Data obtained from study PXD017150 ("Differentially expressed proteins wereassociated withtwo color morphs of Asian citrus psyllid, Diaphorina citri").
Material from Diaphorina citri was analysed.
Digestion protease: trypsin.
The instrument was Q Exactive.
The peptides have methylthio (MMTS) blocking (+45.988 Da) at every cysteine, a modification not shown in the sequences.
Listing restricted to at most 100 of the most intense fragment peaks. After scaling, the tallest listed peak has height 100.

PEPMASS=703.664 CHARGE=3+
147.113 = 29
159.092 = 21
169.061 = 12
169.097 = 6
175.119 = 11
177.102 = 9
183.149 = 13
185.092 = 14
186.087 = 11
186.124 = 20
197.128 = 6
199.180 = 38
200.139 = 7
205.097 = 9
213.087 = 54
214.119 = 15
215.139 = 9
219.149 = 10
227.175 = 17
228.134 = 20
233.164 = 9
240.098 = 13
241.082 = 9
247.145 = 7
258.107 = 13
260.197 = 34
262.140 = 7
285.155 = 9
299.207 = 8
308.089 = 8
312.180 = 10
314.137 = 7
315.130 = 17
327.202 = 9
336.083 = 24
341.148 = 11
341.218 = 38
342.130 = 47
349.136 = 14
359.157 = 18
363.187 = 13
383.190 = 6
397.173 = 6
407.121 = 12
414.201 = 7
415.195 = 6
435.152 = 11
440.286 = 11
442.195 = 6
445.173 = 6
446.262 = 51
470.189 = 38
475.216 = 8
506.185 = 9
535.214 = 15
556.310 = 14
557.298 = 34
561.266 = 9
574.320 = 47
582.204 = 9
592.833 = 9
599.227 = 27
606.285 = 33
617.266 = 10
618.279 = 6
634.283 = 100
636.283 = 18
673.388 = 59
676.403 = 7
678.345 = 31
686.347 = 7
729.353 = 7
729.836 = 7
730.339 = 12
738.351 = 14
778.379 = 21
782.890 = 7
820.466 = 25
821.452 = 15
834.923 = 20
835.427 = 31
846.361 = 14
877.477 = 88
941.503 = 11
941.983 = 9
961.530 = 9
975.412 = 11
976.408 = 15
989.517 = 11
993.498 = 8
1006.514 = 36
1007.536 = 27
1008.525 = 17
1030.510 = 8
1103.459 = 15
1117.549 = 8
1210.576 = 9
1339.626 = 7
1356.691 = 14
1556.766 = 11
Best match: KACWVPDEQEGFVQGEIK
Match confidence: 99%
Modifications: only the fixed ones
Monoisotopic mass: 2107.9707 Da
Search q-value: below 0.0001
Source protein: Myosin heavy chain, muscle-like isoform X2 (LOC103524328, A0A3Q0JLG5)
Taxon: Diaphorina citri
Measured neutral mass: 2107.970 Da
Order taken from the database: K1-A2, P6-D7, G15-E16
Annotated peaks: y1+ at 147.113, y2+ at 260.197, y4+ at 446.262, y5+ at 574.320, y6+ at 673.388, y7+ at 820.466, y8+ at 877.477, y9+ at 1006.514, y13++ at 738.351, b2+ at 200.139, b3+ at 349.136, b4+ at 535.214, b5+ at 634.283, b7+ at 846.361, b8+ at 975.412, b9+ at 1103.459, y5-H2O+ at 556.310, y5-NH3+ at 557.298, y10-NH3+ at 1117.549, y13-H2O++ at 729.353, y13-NH3++ at 729.836, y14-H2O+ at 1556.766, a5+ at 606.285, VQG internal at 285.155, QEG internal at 315.130, PDE internal at 342.130, ACW internal at 407.121, VQGE internal at 414.201, CWV internal at 435.152, PDEQ internal at 470.189, ACWV internal at 506.185, PDEQE internal at 599.227, Imm-W at 159.092, y13-NH3++ M+1 at 730.339